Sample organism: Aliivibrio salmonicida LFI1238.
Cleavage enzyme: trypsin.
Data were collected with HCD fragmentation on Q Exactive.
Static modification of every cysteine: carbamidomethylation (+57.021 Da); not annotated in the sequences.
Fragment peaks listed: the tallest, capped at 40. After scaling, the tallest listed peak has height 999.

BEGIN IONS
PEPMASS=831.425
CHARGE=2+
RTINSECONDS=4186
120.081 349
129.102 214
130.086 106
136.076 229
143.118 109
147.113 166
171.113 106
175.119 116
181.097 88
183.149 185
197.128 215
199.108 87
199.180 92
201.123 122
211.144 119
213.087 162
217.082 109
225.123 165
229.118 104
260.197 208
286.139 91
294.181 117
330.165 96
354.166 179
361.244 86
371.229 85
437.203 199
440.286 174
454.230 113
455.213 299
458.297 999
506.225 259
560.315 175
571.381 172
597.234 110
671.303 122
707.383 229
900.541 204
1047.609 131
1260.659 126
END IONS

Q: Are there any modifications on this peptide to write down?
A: Yes: cyclisation to pyroglutamate on the N-terminus.

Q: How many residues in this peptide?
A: The peptide is 14 residues long.

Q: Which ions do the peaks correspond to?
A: 147.113 y1, 260.197 y2, 361.244 y3, 458.297 y4, 571.381 y5, 900.541 y8, 1047.609 y9, 225.123 b2, 354.166 b3, 455.213 b4, 129.102 y1-H2O, 130.086 y1-NH3, 440.286 y4-H2O, 437.203 b4-H2O, 597.234 b5-H2O, 197.128 a2, 171.113 PT-CO internal, 181.097 PT-H2O internal, 183.149 LP-CO internal, 199.108 PT internal, 211.144 LP internal, 217.082 SE internal, 330.165 SEL internal, 120.081 imm. F

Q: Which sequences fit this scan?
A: [Gln->pyro-Glu]-QIETCFSELLPTLK, 99%